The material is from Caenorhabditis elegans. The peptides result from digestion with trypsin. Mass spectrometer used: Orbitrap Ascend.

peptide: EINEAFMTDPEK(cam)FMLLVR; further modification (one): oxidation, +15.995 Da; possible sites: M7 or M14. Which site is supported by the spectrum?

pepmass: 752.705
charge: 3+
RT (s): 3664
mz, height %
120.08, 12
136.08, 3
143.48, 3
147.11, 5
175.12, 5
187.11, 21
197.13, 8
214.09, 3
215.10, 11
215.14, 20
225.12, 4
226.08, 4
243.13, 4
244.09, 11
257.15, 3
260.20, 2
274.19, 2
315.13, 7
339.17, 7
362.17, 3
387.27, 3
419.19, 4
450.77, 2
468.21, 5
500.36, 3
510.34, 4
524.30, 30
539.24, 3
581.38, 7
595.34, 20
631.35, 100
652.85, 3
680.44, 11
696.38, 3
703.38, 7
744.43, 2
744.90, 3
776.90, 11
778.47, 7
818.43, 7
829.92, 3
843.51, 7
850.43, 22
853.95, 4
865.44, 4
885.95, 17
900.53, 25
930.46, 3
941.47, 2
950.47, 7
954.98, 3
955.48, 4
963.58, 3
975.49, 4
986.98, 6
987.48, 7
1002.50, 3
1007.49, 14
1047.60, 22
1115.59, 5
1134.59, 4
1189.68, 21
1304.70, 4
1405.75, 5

The modification lies on M7, hence EINEAFM(ox)TDPEK(cam)FMLLVR. Supporting ion data: y9^2 at 595.34, y6 at 778.47 and y9 at 1189.68. Fit: M7, not M14.

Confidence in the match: 85%
Labelled peaks: 175.12 y1 | 274.19 y2 | 387.27 y3 | 500.36 y4 | 778.47 y6 | 963.58 y7 | 1189.68 y9 | 595.34 y9^2 | 1304.70 y10 | 652.85 y10^2 | 1405.75 y11 | 703.38 y11^2 | 776.90 y12^2 | 850.43 y13^2 | 885.95 y14^2 | 950.47 y15^2 | 1007.49 y16^2 | 243.13 b2 | 744.90 y12-CH4SO^2 | 818.43 y13-CH4SO^2 | 853.95 y14-CH4SO^2 | 941.47 y15-H2O^2 | 975.49 y16-CH4SO^2 | 225.12 b2-H2O | 339.17 b3-H2O | 468.21 b4-H2O | 539.24 b5-H2O | 215.14 a2 | 315.13 int(NEA) | 120.08 immonium F